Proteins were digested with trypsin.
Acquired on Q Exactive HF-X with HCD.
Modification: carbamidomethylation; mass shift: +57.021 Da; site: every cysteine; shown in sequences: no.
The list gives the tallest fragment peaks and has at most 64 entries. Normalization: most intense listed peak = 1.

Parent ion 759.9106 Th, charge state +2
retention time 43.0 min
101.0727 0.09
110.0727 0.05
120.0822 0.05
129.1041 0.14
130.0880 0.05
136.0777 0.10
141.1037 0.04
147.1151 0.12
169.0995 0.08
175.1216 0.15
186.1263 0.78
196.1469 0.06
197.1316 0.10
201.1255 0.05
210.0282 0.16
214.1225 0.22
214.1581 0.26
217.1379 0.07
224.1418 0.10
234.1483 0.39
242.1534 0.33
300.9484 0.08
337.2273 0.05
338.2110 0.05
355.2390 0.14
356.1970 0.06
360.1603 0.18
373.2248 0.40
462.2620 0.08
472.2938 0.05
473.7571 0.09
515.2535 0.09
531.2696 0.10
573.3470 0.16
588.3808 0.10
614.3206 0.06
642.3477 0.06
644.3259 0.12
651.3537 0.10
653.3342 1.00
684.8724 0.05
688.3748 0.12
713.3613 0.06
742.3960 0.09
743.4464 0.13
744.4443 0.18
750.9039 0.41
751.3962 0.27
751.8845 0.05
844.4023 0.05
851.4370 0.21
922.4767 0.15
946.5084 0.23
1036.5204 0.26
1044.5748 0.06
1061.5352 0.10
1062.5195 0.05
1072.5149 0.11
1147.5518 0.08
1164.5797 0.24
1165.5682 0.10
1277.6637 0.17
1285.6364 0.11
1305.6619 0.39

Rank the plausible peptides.
QLIQNAYDTVPTR
How sure: 99%
Other possibilities: nothing close

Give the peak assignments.
y1 175.1216
y3 373.2248
y4 472.2938
y5 573.3470
y6 688.3748
y7 851.4370
y8 922.4767
y9 1036.5204
y10 1164.5797
y11 1277.6637
b2 242.1534
b3 355.2390
y3-NH3 356.1970
y10-NH3 1147.5518
b2-H2O 224.1418
b3-H2O 337.2273
b3-NH3 338.2110
b6-NH3 651.3537
a1 101.0727
a2 214.1581
precursor-H2O^2 750.9039
precursor-NH3^2 751.3962
Imm-Y 136.0777

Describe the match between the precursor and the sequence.
A theoretical m/z of 759.8992 puts the error at +15.0 ppm.

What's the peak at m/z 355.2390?
The peak at m/z 355.2390 is assigned to b3, which represents the first 3 residues (QLI), charge 1+.

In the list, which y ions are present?
y1, y3, y4, y5, y6, y7, y8, y9, y10 and y11.